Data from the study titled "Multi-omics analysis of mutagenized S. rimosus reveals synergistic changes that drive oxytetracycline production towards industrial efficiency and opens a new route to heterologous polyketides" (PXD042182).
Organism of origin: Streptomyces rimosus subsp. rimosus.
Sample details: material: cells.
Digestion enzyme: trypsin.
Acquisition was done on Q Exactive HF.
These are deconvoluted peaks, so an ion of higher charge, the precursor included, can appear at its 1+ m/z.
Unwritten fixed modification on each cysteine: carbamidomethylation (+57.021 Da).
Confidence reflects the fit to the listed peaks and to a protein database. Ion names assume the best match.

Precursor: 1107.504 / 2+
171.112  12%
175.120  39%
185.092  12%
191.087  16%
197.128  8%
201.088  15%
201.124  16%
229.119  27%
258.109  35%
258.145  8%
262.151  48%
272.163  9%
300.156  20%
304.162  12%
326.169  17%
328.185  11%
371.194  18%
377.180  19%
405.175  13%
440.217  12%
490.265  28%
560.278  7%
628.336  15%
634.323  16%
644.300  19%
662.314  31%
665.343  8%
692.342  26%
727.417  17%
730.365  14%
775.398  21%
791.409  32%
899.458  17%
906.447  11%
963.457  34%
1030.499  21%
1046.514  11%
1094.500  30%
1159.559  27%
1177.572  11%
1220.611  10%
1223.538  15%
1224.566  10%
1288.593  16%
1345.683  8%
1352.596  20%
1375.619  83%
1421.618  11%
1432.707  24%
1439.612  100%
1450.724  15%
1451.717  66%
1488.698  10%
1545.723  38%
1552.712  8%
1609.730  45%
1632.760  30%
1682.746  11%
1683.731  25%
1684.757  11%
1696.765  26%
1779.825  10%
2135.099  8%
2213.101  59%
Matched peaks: y(1) +R = 175.120, y(2) +E = 304.162, y(6) = 692.342, y(7) +V = 791.409, y(8) +D = 906.447, y(9) +G = 963.457, y(10) +M = 1094.500, y(11) +E = 1223.538, y(12) +E = 1352.596, y(13) +S = 1439.612, y(14) +I = 1552.712, y(15) +G = 1609.730, y(16) +S = 1696.765, b(2) +IG = 171.112, b(3) +E = 300.156, b(4) +A = 371.194, b(7) +FSG = 662.314, b(8) +I = 775.398, y(7)-64 = 727.417, y(9)-64 = 899.458, y(10)-64 = 1030.499, y(12)-64 = 1288.593, y(13)-64 = 1375.619, y(13)-18 = 1421.618, y(14)-64 = 1488.698, y(15)-64 = 1545.723, y(16)-64 = 1632.760, y(17)-64 = 1779.825, b(7)-18 = 644.300, a(3) = 272.163, a(7) = 634.323, int. GEA = 258.109, int. SGI = 258.145, int. GEAF = 405.175
Plausible peptides: {"IGEAFSGISEEMGDVGM[Oxidation]AIER": 0.99}
Chemical formula: C92H148N24O35S2
Theoretical neutral mass: 2212.9980 Da
Explained intensity: 60%
Bond coverage: 16 of 20
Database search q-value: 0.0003
Protein match: PspA/IM30 family protein (SRIMR7_30185, A0ABY3ZD84)
Location: 149-169
Protein's organism: Streptomyces rimosus
Order not shown by the fragments: I1-G2, G16-I19